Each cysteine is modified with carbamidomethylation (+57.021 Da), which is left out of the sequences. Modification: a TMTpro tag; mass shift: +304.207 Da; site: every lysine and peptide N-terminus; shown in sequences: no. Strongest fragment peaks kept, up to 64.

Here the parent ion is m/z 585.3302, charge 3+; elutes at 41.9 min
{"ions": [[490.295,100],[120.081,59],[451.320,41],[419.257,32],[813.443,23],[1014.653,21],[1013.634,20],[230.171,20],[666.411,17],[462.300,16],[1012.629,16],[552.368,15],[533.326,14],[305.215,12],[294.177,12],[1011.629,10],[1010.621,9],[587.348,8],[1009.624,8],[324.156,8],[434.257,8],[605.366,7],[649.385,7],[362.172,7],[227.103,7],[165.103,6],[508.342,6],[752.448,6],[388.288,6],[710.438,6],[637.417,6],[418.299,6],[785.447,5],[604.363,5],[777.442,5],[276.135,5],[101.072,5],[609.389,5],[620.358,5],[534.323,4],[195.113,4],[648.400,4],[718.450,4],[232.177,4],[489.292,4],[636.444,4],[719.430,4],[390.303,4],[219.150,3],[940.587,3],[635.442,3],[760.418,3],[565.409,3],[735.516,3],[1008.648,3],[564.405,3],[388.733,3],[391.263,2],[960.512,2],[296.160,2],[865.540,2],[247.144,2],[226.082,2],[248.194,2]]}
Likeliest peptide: NAPPEFQNTK, probability 99%
Mods: only the fixed ones; Calculated monoisotopic mass: 1752.9656 Da; Bonds covered: 8 of 9; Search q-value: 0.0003; Protein: Oxygen-evolving enhancer protein 1-1, chloroplastic (PSBO1, P23321); Precursor neutral mass: 1752.969 Da
Fragment matches: 451.320: y1; 552.368: y2; 666.411: y3; 419.257: b1; 490.295: b2; 587.348: b3; 813.443: b5; 960.512: b6; 648.400: y3-H2O; 649.385: y3-NH3; 777.442: y4-NH3; 388.733: y4-H2O++; 391.263: a1; 462.300: a2; 785.447: a5; 195.113: int PP; 227.103: int PE; 276.135: int FQ; 324.156: int PPE; 101.072: imm. Q; 120.081: imm. F; 305.215: intact tag

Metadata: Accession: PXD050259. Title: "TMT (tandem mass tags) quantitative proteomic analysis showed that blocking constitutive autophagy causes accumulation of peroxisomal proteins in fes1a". Sample from Arabidopsis thaliana. Recorded for this sample: material: seedlings; medium: MS solid medium. enzyme=trypsin. Mass spectrometer Q Exactive HF, fragmentation HCD.